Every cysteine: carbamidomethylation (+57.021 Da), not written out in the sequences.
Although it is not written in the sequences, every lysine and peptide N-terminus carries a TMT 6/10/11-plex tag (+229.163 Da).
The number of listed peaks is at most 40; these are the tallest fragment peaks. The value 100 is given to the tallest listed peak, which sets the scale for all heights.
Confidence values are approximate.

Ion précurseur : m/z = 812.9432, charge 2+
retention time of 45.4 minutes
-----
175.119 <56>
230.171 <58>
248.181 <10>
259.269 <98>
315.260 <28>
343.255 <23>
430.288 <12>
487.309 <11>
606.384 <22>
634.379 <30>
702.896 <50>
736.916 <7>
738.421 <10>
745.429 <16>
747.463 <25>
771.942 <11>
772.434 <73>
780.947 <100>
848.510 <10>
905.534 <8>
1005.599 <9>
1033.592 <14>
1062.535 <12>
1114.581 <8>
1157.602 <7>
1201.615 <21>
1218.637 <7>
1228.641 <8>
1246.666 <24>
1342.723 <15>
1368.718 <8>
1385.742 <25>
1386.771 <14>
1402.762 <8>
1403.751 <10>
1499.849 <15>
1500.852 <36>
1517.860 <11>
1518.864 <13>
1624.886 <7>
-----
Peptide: ISGFITGQM(+15.99)NRR (confidence 99%)
Modifications: oxidation on M9; Formula: C66[13C]4H118N21[15N]O20S; Mass error: +0.0 ppm; Matched intensity: 47%; Bond coverage: 9 of 11; Organism: Bacillus subtilis; Observed mass: 1623.872 Da; Residues the ladder does not order: M9-R11
Annotation: [(175.119, "y1"), (230.171, "tag ion"), (315.260, "a1"), (343.255, "b1"), (430.288, "b2"), (487.309, "b3"), (606.384, "a4"), (634.379, "b4"), (747.463, "b5"), (780.947, "prec-CH4SO^2+"), (848.510, "b6"), (905.534, "b7"), (1005.599, "a8"), (1033.592, "b8"), (1218.637, "y11-CH4SO"), (1386.771, "b11-CH4SO"), (1624.886, "prec")]

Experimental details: Sample source (organism): Bacillus subtilis PY79. Conditions of this sample: strain: PY79; material: mature spores; extract: high pH reversed-phase peptide fraction; fraction: 8. Protease: trypsin. Mass spectrometer: Orbitrap Fusion.